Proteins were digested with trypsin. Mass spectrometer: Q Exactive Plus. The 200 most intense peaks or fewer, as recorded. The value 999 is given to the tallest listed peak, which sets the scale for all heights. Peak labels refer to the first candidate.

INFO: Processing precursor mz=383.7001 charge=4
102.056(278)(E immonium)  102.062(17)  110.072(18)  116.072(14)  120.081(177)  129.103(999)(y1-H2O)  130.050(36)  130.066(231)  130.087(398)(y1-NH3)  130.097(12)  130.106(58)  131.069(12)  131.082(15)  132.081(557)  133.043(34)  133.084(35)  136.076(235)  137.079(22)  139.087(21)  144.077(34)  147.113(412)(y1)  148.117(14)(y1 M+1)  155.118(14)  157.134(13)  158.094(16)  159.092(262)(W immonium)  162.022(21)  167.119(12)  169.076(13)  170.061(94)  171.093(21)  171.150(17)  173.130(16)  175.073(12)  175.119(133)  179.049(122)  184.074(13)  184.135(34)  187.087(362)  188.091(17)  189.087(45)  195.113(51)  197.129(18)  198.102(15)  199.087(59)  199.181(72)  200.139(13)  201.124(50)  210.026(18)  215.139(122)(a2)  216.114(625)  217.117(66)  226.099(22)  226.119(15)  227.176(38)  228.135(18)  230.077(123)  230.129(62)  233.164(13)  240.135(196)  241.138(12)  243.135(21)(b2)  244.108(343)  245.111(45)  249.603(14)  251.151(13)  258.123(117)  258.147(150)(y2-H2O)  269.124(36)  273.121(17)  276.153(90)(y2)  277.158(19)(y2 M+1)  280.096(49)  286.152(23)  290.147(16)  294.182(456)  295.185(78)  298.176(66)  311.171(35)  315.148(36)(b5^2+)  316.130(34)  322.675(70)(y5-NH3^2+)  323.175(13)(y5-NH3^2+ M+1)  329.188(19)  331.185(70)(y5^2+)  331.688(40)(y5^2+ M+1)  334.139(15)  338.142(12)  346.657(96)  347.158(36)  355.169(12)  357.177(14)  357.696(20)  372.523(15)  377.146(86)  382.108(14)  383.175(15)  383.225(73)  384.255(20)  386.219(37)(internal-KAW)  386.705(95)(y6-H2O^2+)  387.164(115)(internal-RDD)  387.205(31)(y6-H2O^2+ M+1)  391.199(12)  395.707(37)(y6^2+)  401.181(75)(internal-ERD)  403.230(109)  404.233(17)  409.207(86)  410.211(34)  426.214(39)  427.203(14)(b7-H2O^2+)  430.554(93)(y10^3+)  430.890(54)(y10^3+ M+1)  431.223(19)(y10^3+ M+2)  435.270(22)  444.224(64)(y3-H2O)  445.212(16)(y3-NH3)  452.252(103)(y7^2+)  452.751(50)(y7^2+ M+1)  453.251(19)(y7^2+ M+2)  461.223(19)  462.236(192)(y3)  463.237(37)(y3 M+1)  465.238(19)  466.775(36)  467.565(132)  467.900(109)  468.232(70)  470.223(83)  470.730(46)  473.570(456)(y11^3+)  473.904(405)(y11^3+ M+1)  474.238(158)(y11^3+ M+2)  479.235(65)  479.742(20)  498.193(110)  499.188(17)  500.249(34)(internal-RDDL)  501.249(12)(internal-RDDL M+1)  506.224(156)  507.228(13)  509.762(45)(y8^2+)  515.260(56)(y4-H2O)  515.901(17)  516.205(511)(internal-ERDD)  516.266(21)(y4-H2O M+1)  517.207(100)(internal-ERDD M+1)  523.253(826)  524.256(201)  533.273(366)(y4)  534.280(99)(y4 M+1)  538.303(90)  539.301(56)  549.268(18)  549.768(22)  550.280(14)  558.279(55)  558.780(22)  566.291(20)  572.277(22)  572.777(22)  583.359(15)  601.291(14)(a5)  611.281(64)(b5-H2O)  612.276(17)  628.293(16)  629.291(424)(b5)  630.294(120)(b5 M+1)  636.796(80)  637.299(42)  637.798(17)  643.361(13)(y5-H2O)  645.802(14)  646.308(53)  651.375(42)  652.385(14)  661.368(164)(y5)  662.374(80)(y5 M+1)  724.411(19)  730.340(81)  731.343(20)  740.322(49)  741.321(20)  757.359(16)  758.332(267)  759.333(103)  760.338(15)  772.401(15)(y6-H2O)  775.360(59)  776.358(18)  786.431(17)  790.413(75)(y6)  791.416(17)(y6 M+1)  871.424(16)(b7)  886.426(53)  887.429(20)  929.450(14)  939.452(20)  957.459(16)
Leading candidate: LERDDLEKAWEK [very high]
Share of listed intensity explained: 43%
Bonds covered: 10 of 11
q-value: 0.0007